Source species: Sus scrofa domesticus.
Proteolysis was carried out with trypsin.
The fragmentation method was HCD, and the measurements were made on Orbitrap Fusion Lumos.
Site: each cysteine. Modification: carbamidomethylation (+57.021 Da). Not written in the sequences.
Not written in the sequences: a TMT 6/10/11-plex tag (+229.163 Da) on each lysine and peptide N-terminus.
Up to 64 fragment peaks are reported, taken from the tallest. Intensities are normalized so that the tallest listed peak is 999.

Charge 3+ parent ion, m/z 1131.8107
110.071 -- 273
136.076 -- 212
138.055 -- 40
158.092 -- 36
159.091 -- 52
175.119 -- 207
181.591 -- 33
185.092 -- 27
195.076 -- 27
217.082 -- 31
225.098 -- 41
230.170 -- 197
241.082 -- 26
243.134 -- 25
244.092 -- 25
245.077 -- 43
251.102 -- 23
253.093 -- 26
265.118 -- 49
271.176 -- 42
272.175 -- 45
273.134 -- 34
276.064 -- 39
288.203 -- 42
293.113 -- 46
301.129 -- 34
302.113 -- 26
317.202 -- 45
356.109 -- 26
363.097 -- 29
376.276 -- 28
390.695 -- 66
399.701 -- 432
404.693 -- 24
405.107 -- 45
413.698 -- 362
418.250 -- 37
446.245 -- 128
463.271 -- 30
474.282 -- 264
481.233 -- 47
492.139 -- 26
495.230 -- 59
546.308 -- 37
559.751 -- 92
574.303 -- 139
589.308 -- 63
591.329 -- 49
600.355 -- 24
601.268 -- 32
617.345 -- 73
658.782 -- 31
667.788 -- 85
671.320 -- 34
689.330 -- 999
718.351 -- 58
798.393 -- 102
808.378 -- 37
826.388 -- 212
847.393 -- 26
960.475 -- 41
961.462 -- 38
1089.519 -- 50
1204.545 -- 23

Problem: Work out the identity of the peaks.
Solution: y1+ 175.119, y2+ 288.203, y3+ 474.282, y4+ 589.308, y5+ 718.351, y6+ 847.393, y7+ 960.475, y8+ 1089.519, y9+ 1204.545, b1+ 317.202, b2+ 446.245, b3+ 574.303, b4+ 689.330, b5+ 826.388, b5++ 413.698, b6++ 495.230, b7++ 559.751, b9++ 667.788, y1-NH3+ 158.092, y2-NH3+ 271.176, b4-H2O+ 671.320, b5-H2O+ 808.378, b5-H2O++ 404.693, b8-H2O++ 601.268, b9-H2O++ 658.782, a2+ 418.250, a3+ 546.308, a5+ 798.393, internal TD 217.082, internal DH-CO 225.098, internal EL 243.134, internal QD 244.092, internal DE 245.077, internal DH 253.093, internal YT 265.118, internal HY-CO 273.134, internal CD 276.064, internal YE 293.113, internal HY 301.129, internal DW 302.113, internal SCD 363.097, internal CDE 405.107, internal ESCD 492.139, Imm-H 110.071, Imm-Y 136.076, Imm-W 159.091, whole tag 230.170

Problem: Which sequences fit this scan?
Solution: SEQDHYETDYTTGGESCDELEEDWIR
Confidence in the match: 0.99
Other candidates: none

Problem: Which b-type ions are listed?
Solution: b1, b2, b3, b4, b5, b6, b7 and b9.

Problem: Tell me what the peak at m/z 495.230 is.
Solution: The ion b6++ accounts for m/z 495.230: the first 6 residues (SEQDHY), charge 2+.